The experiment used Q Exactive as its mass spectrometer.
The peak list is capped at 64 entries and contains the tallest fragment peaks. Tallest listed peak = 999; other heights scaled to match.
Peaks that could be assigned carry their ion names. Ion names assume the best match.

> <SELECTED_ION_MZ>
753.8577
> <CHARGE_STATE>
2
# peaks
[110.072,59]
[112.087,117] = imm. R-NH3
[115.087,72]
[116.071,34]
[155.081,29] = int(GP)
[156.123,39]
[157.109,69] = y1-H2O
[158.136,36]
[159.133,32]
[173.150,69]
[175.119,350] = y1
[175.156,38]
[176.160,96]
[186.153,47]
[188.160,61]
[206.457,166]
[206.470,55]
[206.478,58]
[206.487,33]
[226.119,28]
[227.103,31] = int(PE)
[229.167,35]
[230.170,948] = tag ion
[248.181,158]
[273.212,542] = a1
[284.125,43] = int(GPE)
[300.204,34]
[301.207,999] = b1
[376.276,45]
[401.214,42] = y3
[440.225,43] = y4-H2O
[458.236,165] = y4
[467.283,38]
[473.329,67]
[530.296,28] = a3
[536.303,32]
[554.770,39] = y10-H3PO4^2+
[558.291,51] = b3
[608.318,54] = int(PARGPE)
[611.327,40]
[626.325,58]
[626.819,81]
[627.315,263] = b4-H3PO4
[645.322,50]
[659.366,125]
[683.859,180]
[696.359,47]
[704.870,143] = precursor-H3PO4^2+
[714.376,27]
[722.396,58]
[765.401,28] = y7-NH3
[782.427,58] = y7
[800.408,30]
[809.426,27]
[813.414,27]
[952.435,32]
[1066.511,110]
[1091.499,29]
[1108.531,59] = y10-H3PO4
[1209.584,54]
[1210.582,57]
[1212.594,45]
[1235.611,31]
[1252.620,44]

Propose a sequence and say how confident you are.
[+229.1629]-APC[+57.0215]S[+79.9663]PARGPER (99%)

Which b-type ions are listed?
b1 and b3.

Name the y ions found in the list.
y1, y3, y4 and y7.